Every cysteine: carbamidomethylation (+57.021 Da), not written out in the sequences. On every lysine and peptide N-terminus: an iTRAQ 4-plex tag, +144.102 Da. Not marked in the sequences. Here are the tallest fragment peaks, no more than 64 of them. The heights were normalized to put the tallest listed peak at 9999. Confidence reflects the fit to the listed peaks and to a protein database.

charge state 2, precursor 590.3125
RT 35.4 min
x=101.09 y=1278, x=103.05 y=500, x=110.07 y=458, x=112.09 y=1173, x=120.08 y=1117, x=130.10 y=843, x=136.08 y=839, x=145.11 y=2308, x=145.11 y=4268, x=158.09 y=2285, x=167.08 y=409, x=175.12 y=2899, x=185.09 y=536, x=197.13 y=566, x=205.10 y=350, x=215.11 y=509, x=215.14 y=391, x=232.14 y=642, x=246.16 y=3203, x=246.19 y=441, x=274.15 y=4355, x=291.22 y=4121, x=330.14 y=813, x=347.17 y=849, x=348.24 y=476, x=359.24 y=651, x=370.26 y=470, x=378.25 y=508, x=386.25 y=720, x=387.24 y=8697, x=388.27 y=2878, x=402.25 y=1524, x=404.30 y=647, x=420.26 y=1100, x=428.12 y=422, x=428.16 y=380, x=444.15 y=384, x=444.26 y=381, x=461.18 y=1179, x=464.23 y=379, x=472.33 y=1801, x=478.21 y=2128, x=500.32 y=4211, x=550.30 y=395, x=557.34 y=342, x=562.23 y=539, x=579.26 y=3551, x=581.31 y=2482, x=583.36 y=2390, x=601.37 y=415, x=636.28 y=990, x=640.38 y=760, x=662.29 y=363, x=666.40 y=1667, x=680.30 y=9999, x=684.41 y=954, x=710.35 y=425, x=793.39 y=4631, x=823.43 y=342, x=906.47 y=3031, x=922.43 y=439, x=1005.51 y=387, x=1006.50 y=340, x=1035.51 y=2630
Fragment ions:
- 175.12: y1 +R
- 347.17: y3 +GD
- 478.21: y4 +M
- 579.26: y5 +T
- 680.30: y6 +T
- 793.39: y7 +L
- 906.47: y8 +L
- 274.15: b1 +E
- 387.24: b2 +L
- 500.32: b3 +L
- 601.37: b4 +T
- 1005.51: b8
- 158.09: y1-NH3
- 330.14: y3-NH3
- 461.18: y4-NH3
- 562.23: y5-NH3
- 662.29: y6-H2O
- 583.36: b4-H2O
- 684.41: b5-H2O
- 246.16: a1
- 359.24: a2
- 472.33: a3
- 581.31: precursor-H2O^2
- 197.13: internal-LT-H2O
- 215.14: internal-LT
- 112.09: R-NH3 immonium
Best candidate: ELLTTMGDR
Estimated confidence: 0.99
PTMs: only the fixed ones
Formula: C46[13C]3H86N13[15N]O17S
Monoisotopic mass: 1178.6087 Da
Intensity explained: 63%
Residues whose order the peaks leave open: G7-D8

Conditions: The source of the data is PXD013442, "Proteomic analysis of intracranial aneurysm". The material is from Homo sapiens. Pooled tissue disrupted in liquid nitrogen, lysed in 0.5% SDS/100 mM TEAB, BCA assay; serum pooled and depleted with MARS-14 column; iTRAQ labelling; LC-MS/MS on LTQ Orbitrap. Digestion was done with trypsin. Recorded with HCD fragmentation (instrument: LTQ Orbitrap).